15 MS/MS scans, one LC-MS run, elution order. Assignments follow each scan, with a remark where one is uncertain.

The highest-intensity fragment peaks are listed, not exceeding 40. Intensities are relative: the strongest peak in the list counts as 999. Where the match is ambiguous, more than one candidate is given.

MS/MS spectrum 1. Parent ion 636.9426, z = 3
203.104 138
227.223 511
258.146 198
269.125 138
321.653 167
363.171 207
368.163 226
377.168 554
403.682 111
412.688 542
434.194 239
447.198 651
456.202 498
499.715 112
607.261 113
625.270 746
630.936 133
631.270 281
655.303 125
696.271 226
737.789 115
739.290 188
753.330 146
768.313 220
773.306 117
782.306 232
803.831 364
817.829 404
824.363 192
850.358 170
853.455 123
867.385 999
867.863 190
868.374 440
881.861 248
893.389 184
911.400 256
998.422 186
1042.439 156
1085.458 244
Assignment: ERHSDQASMPDDTAAQK and a sodium ion in place of a proton (+21.982 Da), position not fixed by the fragments - 0.90
Peak labels: 203.104 b3-H2O++, 258.146 y2-NH3, 269.125 b2-NH3, 368.163 b6-H2O++, 377.168 b6++, 403.682 b7-H2O++, 412.688 b7++, 434.194 y8++, 447.198 b8-H2O++, 456.202 b8++, 499.715 y9++, 607.261 b5-H2O, 625.270 b5, 630.936 p-H2O+++, 631.270 p-NH3+++, 696.271 b12++, 737.789 b13-H2O++, 753.330 b6, 773.306 b14-H2O++, 782.306 b14++, 803.831 y15-NH3++, 817.829 b15++, 824.363 b7, 850.358 y8-NH3, 867.385 y8, 881.861 b16++, 893.389 b8-H2O, 911.400 b8, 998.422 y9, 1042.439 b9, 1085.458 y10

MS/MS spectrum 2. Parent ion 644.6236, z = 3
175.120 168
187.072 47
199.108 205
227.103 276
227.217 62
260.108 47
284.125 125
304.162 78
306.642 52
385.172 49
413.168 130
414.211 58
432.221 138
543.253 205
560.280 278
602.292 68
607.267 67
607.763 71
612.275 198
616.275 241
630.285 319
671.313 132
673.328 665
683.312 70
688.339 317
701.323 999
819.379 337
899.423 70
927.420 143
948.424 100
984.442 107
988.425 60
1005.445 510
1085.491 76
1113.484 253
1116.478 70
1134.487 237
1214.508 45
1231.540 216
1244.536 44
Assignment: REGAESAPEGEMQQQQ(+0.98)R - 0.90; alternatively REGAESAPEGEMQQQ(+0.98)QR - 0.05
Too few site-determining ions to place the modification firmly.
Peak labels (best match): 175.120 y1, 187.072 internal EG, 199.108 internal PE-CO, 227.103 internal PE, 260.108 internal MQ, 284.125 internal PEG, 304.162 y2, 306.642 b6-H2O++, 385.172 internal ESAP, 413.168 internal PEGE, 414.211 b4, 432.221 y3, 543.253 b5, 560.280 y4, 602.292 a6, 607.267 y10-H2O++, 607.763 y10-NH3++, 612.275 b6-H2O, 616.275 y10++, 630.285 b6, 671.313 y5-NH3, 673.328 a7, 683.312 b7-H2O, 688.339 y5, 701.323 b7, 819.379 y6, 899.423 a9, 927.420 b9, 948.424 y7, 984.442 b10, 988.425 y8-NH3, 1005.445 y8, 1085.491 a11, 1113.484 b11, 1116.478 y9-H2O, 1134.487 y9, 1214.508 y10-NH3, 1231.540 y10, 1244.536 b12

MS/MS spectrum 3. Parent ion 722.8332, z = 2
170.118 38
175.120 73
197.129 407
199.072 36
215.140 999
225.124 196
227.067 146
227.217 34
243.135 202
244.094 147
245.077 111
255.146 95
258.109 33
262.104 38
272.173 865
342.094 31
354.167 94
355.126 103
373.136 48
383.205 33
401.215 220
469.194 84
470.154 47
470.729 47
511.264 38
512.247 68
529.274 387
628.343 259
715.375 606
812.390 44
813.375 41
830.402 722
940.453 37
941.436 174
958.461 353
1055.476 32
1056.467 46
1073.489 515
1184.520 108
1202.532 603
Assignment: EIEDQN(+0.98)SVQEPR - 0.99
Peak labels: 175.120 y1, 215.140 a2, 225.124 b2-H2O, 227.067 internal ED-H2O, 243.135 b2, 244.094 internal DQ, 245.077 internal ED, 255.146 y2-NH3, 258.109 internal QE, 272.173 y2, 354.167 b3-H2O, 355.126 internal EDQ-H2O, 373.136 internal EDQ, 383.205 y3-H2O, 401.215 y3, 469.194 b4-H2O, 470.729 y8-H2O++, 511.264 y4-H2O, 512.247 y4-NH3, 529.274 y4, 628.343 y5, 715.375 y6, 812.390 y7-H2O, 813.375 y7-NH3, 830.402 y7, 940.453 y8-H2O, 941.436 y8-NH3, 958.461 y8, 1055.476 y9-H2O, 1056.467 y9-NH3, 1073.489 y9, 1184.520 y10-H2O, 1202.532 y10

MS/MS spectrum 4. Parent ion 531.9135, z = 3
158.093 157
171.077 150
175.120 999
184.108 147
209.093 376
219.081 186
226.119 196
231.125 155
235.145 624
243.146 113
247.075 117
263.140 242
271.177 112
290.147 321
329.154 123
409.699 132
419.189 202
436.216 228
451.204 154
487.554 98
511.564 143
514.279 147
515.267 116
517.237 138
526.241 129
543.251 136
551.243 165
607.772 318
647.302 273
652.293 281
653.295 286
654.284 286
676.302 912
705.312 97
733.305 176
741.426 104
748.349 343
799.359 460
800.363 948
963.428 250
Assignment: NKHEAMITDLEDR with a sodium ion in place of a proton (+21.982 Da); the site is not settled - 0.90
Peak labels: 158.093 y1-NH3, 175.120 y1, 226.119 b2-NH3, 243.146 b2, 290.147 y2, 419.189 y3, 451.204 y11+++, 526.241 p-NH3+++, 607.772 y10++, 647.302 y5, 676.302 y11++, 705.312 a6, 733.305 b6, 748.349 y6

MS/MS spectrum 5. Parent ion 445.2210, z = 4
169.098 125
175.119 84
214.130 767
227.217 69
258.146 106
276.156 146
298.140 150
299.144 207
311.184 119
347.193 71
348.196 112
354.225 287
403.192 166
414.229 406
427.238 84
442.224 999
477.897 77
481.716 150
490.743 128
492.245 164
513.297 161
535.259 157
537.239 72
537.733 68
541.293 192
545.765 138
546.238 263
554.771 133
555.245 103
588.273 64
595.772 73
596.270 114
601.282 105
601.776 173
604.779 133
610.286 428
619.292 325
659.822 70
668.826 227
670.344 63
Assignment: no confident match

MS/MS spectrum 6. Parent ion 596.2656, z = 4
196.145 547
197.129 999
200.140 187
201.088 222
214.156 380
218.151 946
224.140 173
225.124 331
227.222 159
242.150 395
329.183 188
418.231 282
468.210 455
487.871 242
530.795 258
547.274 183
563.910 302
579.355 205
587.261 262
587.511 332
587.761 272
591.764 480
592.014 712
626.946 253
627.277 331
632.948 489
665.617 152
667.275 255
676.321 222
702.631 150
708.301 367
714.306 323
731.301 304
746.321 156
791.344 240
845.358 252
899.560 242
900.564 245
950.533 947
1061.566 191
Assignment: QIEDDRNALQEQLDEEAEAK, carrying a calcium ion in place of two protons (+37.947 Da) at an undetermined site - 0.40
Peak labels: 200.140 y2-H2O, 201.088 internal EA, 214.156 a2, 218.151 y2, 224.140 b2-H2O, 225.124 b2-NH3, 242.150 b2, 329.183 y3-H2O, 418.231 y4, 547.274 y5, 591.764 p-H2O++++, 592.014 p-NH3++++, 667.275 b11-NH3++, 676.321 y6, 714.306 y18+++, 731.301 b12-NH3++, 791.344 y7, 845.358 b14-NH3++

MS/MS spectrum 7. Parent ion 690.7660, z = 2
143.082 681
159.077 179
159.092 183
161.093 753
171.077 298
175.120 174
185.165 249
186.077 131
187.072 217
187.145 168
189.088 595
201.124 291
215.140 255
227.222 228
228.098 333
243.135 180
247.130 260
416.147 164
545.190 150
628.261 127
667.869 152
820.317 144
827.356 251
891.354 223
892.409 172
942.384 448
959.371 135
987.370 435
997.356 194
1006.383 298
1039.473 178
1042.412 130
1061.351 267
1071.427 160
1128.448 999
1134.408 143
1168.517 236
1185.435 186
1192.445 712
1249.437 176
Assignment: STGEDAQFEM(+15.99)DI + a sodium ion in place of a proton (+21.982 Da) (site open) - 0.90
Peak labels: 159.077 internal TG, 161.093 a2, 171.077 b2-H2O, 187.072 internal GE, 189.088 b2, 228.098 b3-H2O, 247.130 y2, 545.190 y4, 628.261 y5-CH4SO, 820.317 y6, 827.356 y7-CH4SO, 891.354 y7, 942.384 y8-CH4SO, 959.371 a9, 987.370 b9, 1006.383 y8, 1071.427 y9-CH4SO, 1128.448 y10-CH4SO, 1134.408 b10, 1185.435 b11-CH4SO, 1192.445 y10, 1249.437 b11

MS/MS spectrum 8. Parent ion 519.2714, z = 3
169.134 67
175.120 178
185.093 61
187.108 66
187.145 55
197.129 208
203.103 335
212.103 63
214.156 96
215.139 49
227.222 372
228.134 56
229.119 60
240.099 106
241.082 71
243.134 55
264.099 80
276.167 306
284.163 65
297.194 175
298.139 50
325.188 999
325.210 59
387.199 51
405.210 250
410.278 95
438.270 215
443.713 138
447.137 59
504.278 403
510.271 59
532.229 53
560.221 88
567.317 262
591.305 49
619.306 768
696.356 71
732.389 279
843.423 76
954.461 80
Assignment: (+26.02)-IGQLEEQLDVETR - 0.90
Peak labels: 169.134 a2, 175.120 y1, 197.129 b2, 215.139 internal LE-CO, 229.119 internal LD, 243.134 internal LE, 276.167 y2, 297.194 a3, 325.188 b3, 387.199 y3-H2O, 405.210 y3, 410.278 a4, 438.270 b4, 504.278 y4, 567.317 b5, 619.306 y5, 696.356 b6, 732.389 y6, 843.423 y7-NH3

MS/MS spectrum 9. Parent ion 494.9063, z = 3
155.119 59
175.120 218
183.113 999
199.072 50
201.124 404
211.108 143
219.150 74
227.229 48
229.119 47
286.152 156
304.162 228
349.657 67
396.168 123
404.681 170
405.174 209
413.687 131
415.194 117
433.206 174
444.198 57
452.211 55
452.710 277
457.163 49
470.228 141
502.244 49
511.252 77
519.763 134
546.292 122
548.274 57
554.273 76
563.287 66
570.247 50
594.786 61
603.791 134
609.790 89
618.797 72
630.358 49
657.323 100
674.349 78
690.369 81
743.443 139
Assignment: EVESVLQQLEER and an aluminium ion in place of three protons (+23.958 Da), position not fixed by the fragments - 0.90
Peak labels: 175.120 y1, 201.124 a2, 211.108 b2-H2O, 229.119 b2, 286.152 y2-H2O, 304.162 y2, 349.657 y5++, 404.681 y6-H2O++, 405.174 y6-NH3++, 413.687 y6++, 457.163 y3, 470.228 y7++, 511.252 y8-NH3++, 519.763 y8++, 554.273 y9-H2O++, 570.247 y4, 618.797 y10-H2O++

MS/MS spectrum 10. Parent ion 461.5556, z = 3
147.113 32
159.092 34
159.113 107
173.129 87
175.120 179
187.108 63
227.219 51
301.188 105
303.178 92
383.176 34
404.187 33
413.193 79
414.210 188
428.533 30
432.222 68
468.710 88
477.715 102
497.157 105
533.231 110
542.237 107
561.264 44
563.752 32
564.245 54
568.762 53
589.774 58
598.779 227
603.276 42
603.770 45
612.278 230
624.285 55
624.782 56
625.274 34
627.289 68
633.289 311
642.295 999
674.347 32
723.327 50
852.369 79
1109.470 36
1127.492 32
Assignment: VSIEEILEEQR with a calcium ion in place of two protons (+37.947 Da) (unlocalised) - 0.90
Peak labels: 159.113 a2, 175.120 y1, 187.108 b2, 303.178 y2, 414.210 y3-H2O, 428.533 y10+++, 432.222 y3, 468.710 y7-H2O++, 477.715 y7++, 497.157 internal SIEE(+37.95), 533.231 y8-H2O++, 542.237 y8++, 561.264 y4, 589.774 y9-H2O++, 598.779 y9++, 633.289 y10-H2O++, 642.295 y10++, 674.347 y5

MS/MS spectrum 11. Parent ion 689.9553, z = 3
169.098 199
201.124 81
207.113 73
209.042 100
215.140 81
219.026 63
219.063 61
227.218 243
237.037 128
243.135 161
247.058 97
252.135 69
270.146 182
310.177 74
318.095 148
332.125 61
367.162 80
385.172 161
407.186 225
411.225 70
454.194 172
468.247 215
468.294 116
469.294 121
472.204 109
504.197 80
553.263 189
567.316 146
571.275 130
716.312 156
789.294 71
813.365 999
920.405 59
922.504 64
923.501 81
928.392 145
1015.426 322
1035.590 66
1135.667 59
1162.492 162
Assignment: C[+45.9877]SVPATN[+0.9840]SVFSDPC[+45.9877]VGTYK - 0.85
Peak labels: 169.098 internal PA, 209.042 a2, 219.026 b2-H2O, 219.063 internal PC[+45.9877]-CO, 237.037 b2, 247.058 internal PC[+45.9877], 252.135 internal PAT-H2O, 270.146 internal PAT, 310.177 y2, 318.095 b3-H2O, 385.172 internal PATN[+0.9840], 407.186 y7++, 411.225 y3, 468.247 y4, 472.204 internal PATN[+0.9840]S, 504.197 b5, 567.316 y5, 571.275 internal PATN[+0.9840]SV, 716.312 y6, 789.294 b8-H2O, 813.365 y7, 928.392 y8, 1015.426 y9, 1162.492 y10

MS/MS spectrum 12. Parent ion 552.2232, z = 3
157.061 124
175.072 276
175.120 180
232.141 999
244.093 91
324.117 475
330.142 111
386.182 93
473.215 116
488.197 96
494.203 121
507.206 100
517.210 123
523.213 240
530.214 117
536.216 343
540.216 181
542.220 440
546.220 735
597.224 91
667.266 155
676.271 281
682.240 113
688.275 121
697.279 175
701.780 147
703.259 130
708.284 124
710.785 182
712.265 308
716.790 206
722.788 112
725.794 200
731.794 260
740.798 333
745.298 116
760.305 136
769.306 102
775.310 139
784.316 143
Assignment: SSSSLSIVSSWC(+45.99)DGR + a calcium ion in place of two protons (+37.947 Da) (site open) - 0.25
Peak labels: 157.061 b2-H2O, 175.072 b2, 175.120 y1, 232.141 y2, 244.093 b3-H2O, 494.203 y13+++, 523.213 y14+++, 546.220 p-H2O+++, 597.224 y10++, 688.275 y12-H2O++, 697.279 y12++, 731.794 y13-H2O++, 740.798 y13++, 775.310 y14-H2O++, 784.316 y14++

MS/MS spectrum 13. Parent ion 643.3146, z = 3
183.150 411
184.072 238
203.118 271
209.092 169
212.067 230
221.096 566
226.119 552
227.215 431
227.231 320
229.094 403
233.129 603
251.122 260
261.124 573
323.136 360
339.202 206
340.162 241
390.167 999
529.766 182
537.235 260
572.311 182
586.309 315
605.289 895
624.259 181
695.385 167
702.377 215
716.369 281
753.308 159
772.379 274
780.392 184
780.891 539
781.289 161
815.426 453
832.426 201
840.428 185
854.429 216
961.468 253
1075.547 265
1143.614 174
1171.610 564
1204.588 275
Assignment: NNKPQLLEPIPYEFMA and an aluminium ion in place of three protons (+23.958 Da), position not fixed by the fragments - 0.90
Peak labels: 212.067 b2-NH3, 221.096 y2, 229.094 b2, 339.202 internal PQL, 340.162 b3-NH3, 390.167 internal PYE, 529.766 b9++, 537.235 internal PYEF, 586.309 b10++, 605.289 internal PQLLE(+23.96), 695.385 b6, 716.369 b12++, 772.379 b13-NH3++, 780.891 b13++, 854.429 b14++, 961.468 b8, 1143.614 a10, 1171.610 b10

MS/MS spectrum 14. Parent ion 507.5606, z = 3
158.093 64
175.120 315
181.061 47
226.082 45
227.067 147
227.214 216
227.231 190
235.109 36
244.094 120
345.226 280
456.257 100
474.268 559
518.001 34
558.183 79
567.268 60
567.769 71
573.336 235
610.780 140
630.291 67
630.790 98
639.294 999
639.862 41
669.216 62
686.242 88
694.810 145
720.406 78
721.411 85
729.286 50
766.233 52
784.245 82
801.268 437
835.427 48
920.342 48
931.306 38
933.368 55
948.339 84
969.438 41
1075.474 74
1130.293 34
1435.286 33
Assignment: DQGSFEDFVEGLR, carrying a sodium ion in place of a proton (+21.982 Da) at an undetermined site - 0.90
Peak labels: 158.093 y1-NH3, 175.120 y1, 226.082 b2-H2O, 227.067 b2-NH3, 235.109 internal SF, 244.094 b2, 345.226 y3, 456.257 y4-H2O, 474.268 y4, 567.268 y9++, 567.769 y9++ iso1, 573.336 y5, 610.780 y10++, 630.291 y11-H2O++, 630.790 y11-H2O++ iso1, 639.294 y11++, 669.216 b6-NH3, 686.242 b6, 694.810 y12-NH3++, 720.406 y6, 784.245 b7-NH3, 801.268 b7, 835.427 y7, 920.342 a8, 931.306 b8-NH3, 948.339 b8, 969.438 y8-NH3

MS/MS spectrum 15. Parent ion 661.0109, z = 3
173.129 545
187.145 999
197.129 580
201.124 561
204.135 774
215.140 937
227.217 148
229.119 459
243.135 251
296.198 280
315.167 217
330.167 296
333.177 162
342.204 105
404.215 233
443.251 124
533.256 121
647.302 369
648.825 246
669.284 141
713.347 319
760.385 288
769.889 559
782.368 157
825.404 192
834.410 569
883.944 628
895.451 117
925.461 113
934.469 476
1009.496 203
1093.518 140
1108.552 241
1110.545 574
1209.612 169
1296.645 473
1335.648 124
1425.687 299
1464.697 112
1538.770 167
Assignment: ITVELESVTNLLNEAEGK plus a sodium ion in place of a proton (+21.982 Da), site not determined - 0.90
Peak labels: 173.129 internal TV-CO, 187.145 a2, 197.129 b2-H2O, 201.124 internal TV, 204.135 y2, 215.140 b2, 229.119 internal VE, 243.135 internal EL, 296.198 b3-H2O, 315.167 y3-H2O, 330.167 internal TVE, 333.177 y3, 342.204 internal VEL, 404.215 y4, 443.251 b4, 648.825 y12++, 669.284 y6, 713.347 y13++, 769.889 y14++, 782.368 y7, 825.404 y15-H2O++, 834.410 y15++, 883.944 y16++, 895.451 y8, 925.461 y17-H2O++, 934.469 y17++, 1009.496 y9, 1093.518 y10-NH3, 1110.545 y10, 1209.612 y11, 1296.645 y12, 1425.687 y13, 1538.770 y14

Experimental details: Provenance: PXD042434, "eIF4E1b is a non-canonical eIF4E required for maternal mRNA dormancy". The analysed material came from Danio rerio. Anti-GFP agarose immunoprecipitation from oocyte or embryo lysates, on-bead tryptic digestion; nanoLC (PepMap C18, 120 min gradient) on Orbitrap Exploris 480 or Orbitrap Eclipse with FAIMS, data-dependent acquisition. Cleaved with trypsin. Fragmentation was carried out by HCD.